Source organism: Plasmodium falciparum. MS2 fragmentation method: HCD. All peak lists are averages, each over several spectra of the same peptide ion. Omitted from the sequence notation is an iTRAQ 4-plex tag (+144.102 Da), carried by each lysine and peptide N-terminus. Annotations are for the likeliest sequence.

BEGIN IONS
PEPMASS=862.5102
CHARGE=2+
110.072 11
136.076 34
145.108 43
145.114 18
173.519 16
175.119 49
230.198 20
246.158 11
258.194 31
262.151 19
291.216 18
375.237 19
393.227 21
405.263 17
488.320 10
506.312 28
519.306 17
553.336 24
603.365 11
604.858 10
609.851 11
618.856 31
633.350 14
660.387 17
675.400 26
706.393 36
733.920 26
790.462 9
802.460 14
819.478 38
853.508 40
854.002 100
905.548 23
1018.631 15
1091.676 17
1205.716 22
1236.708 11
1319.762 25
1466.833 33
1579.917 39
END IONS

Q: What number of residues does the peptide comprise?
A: Length: 12 residues.

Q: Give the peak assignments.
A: {"y(1) +R": 175.119, "y(2) +S": 262.151, "y(3) +L": 375.237, "y(4) +I": 488.320, "y(6) +SM": 706.393, "y(7) +L": 819.478, "y(8) +K": 1091.676, "y(9) +N": 1205.716, "y(9)++": 603.365, "y(10) +N": 1319.762, "y(10)++": 660.387, "y(11) +F": 1466.833, "y(11)++": 733.920, "b(1) +L": 258.194, "b(2) +F": 405.263, "b(3) +N": 519.306, "b(4) +N": 633.350, "b(5) +K": 905.548, "b(6) +L": 1018.631, "b(7)++ +S": 553.336, "b(8) +M": 1236.708, "b(8)++": 618.856, "b(9)++ +I": 675.400, "b(8)-H2O++": 609.851, "a(1)": 230.198, "precursor-H2O++": 853.508, "precursor-NH3++": 854.002, "whole tag": 145.108}

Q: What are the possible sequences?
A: LFNNKLSMILSR
Probability: 0.99
Next best: none

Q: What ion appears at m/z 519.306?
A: Peak m/z 519.306 -> b(3): the first 3 residues (LFN), charge 1+.

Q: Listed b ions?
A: b1, b2, b3, b4, b5, b6, b7, b8 and b9.

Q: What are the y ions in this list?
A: y1, y2, y3, y4, y6, y7, y8, y9, y10 and y11.